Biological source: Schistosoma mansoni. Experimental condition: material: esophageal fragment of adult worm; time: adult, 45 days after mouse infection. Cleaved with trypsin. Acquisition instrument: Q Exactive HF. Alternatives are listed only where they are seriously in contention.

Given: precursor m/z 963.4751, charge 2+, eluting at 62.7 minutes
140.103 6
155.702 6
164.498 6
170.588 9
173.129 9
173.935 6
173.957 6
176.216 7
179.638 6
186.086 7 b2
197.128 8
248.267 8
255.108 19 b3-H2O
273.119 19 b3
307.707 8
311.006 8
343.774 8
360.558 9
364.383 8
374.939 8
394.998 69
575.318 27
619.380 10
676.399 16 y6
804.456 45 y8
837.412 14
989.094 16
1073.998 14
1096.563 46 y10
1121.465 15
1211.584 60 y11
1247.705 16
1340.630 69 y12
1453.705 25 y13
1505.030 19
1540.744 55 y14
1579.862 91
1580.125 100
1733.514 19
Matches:
- ANSLSLEDYEGASLSTLR (confidence 99%)
Molecular formula: C81H132N22O32
Calculated mass: 1924.9378 Da
Error: -1.1 ppm
Intensity explained: 40%
From protein: Putative alpha-actinin (A0A3Q0KE94)
Residues: 419-436
Organism: Schistosoma mansoni
Neutral mass: 1924.936 Da
Residues the ladder does not order: A1-N2, Y9-E10, G11-A12, S13-R18